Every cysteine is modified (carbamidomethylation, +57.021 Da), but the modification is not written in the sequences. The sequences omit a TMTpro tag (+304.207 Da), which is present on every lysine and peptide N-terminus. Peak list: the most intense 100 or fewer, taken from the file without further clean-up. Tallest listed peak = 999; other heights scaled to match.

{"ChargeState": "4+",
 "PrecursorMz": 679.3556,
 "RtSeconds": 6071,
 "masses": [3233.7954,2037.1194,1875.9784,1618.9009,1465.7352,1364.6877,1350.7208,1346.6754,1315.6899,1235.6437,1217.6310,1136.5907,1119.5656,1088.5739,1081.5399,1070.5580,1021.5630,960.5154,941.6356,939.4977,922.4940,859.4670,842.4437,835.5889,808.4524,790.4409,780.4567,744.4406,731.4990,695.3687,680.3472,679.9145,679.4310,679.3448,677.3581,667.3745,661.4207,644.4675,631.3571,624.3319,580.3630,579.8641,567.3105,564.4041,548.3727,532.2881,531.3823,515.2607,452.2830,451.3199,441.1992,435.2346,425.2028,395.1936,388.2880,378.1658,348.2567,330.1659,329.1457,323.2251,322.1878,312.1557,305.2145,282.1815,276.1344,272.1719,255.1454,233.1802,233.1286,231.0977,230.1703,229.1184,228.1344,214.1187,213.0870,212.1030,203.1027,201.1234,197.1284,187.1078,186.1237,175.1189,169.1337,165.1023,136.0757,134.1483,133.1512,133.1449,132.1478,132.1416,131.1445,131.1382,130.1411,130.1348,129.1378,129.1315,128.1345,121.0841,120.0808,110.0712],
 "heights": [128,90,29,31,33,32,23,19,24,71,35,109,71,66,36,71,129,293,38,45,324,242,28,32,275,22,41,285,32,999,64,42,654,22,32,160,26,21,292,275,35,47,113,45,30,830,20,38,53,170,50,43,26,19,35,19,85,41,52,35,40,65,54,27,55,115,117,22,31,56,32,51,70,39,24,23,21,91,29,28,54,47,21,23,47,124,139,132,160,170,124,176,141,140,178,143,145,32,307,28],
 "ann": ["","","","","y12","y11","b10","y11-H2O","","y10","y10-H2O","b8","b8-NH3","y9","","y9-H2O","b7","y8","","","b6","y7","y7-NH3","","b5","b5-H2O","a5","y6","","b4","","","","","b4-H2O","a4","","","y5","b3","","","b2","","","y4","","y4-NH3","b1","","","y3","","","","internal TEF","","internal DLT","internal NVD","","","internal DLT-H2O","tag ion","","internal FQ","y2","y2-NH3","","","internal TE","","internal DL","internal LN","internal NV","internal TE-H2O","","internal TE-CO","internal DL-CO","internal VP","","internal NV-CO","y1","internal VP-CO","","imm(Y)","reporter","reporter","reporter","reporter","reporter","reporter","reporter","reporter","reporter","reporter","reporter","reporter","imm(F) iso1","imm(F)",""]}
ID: FDGALNVDLTEFQTN[+0.9840]LVPYPR (confident, 99%)
PTMs: deamidation on N15 | Formula: C118[13C]7H189N27[15N]2O38 | Calculated mass: 2713.3924 Da | Bonds covered: 20 of 20 | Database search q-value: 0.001 | Stretches of unproven order: none

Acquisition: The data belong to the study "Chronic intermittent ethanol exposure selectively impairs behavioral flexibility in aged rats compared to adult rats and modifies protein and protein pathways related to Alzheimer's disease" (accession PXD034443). The sample is from Rattus norvegicus. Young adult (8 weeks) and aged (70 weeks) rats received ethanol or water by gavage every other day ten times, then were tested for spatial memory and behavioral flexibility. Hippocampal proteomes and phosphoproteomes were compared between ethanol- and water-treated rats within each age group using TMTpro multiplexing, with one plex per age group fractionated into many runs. The sample: material: hippocampus; time: aged (70 weeks old at start); tmt mix: ethanol gavage and water gavage rats; fraction: 2. Enzyme used for proteolysis: trypsin. Source instrument: Q Exactive HF.